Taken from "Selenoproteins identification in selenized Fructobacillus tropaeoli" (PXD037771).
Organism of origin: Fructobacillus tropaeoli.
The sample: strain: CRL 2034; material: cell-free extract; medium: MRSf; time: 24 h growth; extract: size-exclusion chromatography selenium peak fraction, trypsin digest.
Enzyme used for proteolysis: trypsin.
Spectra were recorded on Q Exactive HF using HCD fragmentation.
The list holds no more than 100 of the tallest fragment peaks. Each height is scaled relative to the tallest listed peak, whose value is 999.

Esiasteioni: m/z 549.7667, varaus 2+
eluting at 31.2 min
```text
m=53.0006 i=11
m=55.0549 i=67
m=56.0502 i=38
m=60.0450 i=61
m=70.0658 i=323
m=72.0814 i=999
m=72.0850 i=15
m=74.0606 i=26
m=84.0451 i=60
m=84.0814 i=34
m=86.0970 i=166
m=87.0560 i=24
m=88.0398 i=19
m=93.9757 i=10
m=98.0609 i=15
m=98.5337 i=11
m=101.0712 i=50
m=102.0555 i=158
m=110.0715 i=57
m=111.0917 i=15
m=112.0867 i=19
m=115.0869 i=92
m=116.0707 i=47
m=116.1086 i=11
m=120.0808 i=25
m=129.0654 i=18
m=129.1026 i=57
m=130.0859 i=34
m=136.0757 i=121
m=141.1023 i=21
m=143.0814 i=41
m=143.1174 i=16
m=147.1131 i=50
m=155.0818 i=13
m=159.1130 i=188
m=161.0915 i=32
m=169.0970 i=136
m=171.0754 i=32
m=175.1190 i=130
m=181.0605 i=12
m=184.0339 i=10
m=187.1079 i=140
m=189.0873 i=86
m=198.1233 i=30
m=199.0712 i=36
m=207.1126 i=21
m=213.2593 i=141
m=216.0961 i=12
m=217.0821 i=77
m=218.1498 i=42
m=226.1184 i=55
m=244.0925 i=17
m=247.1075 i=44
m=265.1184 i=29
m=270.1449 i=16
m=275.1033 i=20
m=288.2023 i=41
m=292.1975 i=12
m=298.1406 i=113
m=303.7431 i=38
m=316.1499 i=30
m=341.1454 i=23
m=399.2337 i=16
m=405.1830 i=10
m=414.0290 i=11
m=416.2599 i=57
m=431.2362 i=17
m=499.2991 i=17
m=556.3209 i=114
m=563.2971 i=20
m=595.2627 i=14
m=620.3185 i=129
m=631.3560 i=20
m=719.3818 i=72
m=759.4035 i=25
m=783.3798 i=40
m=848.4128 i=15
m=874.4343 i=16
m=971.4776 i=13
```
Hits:
1. VSEYGM(ox)QLR | 99%
Mods: oxidation on M6
Calculated mass: 1097.5175 Da
Cleavages seen: 7 of 8
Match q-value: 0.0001
Protein: Small ribosomal subunit protein uS4 (rpsD, A0A3F3HEL2)
Taxon: Fructobacillus tropaeoli
Residues whose order the peaks leave open: V1-S2
Assigned peaks: 60.0450: Imm-S; 72.0814: Imm-V; 84.0451: Imm-E-H2O; 86.0970: Imm-L/I; 101.0712: Imm-Q; 102.0555: Imm-E; 112.0867: Imm-R-NH3; 136.0757: Imm-Y; 159.1130: a2; 169.0970: b2-H2O; 175.1190: y1; 187.1079: b2; 189.0873: int. SE-CO; 199.0712: int. SE-H2O; 217.0821: int. SE; 288.2023: y2; 298.1406: b3-H2O; 316.1499: b3; 399.2337: y3-NH3; 416.2599: y3; 499.2991: y4-CH4SO; 556.3209: y5-CH4SO; 563.2971: y4; 620.3185: y5; 719.3818: y6-CH4SO; 783.3798: y6